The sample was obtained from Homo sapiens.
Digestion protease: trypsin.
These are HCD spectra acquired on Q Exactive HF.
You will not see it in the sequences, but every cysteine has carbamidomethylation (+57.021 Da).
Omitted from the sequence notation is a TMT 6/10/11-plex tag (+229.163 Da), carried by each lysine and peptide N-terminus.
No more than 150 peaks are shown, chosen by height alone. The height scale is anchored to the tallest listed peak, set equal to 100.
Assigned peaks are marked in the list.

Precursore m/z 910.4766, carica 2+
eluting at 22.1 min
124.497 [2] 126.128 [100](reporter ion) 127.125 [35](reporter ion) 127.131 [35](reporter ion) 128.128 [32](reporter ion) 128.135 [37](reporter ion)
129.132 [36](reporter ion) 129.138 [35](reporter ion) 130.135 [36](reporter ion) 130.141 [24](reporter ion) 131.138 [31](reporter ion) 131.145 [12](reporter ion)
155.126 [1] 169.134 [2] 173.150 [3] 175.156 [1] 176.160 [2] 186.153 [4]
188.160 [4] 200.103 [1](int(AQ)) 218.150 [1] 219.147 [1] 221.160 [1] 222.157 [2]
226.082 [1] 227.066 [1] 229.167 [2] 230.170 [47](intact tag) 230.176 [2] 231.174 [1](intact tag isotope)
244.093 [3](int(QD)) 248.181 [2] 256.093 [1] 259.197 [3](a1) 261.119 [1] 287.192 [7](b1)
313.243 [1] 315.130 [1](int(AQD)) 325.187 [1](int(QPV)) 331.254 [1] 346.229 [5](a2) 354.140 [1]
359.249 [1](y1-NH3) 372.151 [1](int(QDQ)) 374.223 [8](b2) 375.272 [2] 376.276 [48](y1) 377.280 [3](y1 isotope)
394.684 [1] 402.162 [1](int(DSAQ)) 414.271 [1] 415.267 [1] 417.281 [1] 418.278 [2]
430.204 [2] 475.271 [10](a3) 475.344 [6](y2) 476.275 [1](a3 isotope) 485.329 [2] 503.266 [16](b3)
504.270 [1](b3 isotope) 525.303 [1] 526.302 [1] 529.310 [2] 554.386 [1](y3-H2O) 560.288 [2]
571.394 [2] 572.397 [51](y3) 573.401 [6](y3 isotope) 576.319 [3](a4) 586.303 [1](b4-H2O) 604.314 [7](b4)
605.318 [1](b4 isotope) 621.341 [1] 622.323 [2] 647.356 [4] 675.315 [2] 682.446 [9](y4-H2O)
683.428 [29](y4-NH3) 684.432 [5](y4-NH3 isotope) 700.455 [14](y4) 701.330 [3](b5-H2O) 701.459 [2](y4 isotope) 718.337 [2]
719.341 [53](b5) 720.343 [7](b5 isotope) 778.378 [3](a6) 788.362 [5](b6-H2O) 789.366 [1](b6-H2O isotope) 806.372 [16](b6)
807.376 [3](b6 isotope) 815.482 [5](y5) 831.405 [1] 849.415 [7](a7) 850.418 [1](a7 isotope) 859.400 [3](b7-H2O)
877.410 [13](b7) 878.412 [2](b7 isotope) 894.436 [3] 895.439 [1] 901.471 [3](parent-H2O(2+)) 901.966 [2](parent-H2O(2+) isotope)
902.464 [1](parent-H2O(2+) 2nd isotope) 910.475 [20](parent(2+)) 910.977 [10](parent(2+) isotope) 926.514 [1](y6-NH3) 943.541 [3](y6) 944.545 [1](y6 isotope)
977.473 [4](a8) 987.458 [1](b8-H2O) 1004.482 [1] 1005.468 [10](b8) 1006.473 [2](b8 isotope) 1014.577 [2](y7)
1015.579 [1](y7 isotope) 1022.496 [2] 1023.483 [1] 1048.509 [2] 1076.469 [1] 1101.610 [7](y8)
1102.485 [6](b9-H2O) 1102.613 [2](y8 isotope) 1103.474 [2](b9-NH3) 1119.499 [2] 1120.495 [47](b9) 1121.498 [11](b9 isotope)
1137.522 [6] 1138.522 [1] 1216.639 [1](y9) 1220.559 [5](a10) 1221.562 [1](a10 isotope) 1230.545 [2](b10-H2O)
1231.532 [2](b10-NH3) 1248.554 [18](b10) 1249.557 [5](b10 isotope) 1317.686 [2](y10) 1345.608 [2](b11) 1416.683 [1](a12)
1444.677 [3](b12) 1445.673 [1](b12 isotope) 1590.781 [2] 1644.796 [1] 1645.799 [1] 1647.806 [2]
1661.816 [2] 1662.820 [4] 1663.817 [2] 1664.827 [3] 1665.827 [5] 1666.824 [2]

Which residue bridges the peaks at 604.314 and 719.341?
Difference 115.027, in line with aspartate (D) (residue mass 115.027).

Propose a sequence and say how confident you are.
GSETDSAQDQPVK - very strong

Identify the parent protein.
Glycylpeptide N-tetradecanoyltransferase 1 (NMT1, P30419), residues 68 to 80.

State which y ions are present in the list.
y1, y2, y3, y4, y5, y6, y7, y8, y9 and y10.

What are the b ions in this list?
b1, b2, b3, b4, b5, b6, b7, b8, b9, b10, b11 and b12.

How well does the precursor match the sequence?
The calculated value is m/z 910.4755, and the resulting error is +1.2 ppm.